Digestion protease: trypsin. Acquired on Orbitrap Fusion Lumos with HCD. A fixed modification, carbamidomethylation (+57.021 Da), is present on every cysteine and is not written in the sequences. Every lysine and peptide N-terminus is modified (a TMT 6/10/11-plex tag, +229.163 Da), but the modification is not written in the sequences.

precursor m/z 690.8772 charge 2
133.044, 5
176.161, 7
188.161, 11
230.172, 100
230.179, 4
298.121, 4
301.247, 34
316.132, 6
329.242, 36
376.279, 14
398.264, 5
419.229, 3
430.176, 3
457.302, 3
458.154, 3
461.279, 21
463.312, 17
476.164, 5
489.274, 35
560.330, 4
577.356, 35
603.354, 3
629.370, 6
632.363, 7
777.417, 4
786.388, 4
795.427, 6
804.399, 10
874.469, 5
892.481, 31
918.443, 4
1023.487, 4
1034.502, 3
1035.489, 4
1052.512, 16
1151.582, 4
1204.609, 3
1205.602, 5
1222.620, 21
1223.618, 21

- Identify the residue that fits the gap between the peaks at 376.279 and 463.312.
  Gap 87.033: serine (S), residue mass 87.032.

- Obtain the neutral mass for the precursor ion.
  Computed: 1379.740 Da. Method: (m/z − 1.00728) × 2.

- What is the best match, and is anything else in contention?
  VCPW[Dioxidation]NSK - 90%

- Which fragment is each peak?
  immonium C(cam): 133.04
cleaved tag: 230.17
a1: 301.25
PW[Dioxidation] internal: 316.13
b1: 329.24
y1: 376.28
PW[Dioxidation]N internal: 430.18
a2: 461.28
y2: 463.31
CPW[Dioxidation] internal: 476.16
b2: 489.27
y3-NH3: 560.33
y3: 577.36
y4-H2O: 777.42
b4-H2O: 786.39
y4: 795.43
b4: 804.40
y5-H2O: 874.47
y5: 892.48
b5: 918.44
y6-H2O: 1034.50
y6-NH3: 1035.49
y6: 1052.51

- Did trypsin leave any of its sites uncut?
  Zero.

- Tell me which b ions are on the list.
  b1, b2, b4 and b5.

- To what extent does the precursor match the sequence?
  Computed m/z 690.8709, giving +9.1 ppm error.

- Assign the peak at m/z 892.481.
  For m/z 892.481, the assignment is y5: the last 5 residues (PWNSK), charge 1+.